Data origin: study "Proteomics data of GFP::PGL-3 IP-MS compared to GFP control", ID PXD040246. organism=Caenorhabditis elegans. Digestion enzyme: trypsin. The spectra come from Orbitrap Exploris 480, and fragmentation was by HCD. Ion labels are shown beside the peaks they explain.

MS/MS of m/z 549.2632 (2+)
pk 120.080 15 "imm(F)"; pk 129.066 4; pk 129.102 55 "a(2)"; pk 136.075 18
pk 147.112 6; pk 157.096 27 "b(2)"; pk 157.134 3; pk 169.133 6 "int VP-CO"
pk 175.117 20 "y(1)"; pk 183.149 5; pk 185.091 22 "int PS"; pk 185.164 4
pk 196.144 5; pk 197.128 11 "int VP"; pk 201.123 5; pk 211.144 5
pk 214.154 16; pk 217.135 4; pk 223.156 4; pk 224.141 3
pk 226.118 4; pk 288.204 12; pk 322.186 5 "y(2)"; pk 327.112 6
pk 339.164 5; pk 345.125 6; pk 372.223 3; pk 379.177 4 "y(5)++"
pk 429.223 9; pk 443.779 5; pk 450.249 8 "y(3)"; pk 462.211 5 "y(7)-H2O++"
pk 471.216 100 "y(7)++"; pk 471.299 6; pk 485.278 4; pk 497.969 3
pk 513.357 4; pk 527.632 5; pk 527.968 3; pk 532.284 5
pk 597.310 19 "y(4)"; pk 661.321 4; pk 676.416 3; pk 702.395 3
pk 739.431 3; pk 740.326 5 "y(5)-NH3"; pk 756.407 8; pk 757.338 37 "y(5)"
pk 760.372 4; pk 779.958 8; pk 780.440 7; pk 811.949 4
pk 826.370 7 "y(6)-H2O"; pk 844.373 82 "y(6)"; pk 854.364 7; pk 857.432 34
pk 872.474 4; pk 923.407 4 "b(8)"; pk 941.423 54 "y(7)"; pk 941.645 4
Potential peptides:
1) GVPSC[+57.0215]FQFR (firm)
Elemental formula: C49H72N14O13S | Calculated mass: 1096.5124 Da | Share of listed intensity explained: 65% | Cleavages seen: 7 of 8 | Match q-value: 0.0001 | Precursor neutral mass: 1096.512 Da | Order not fixed by the main ion series: G1-V2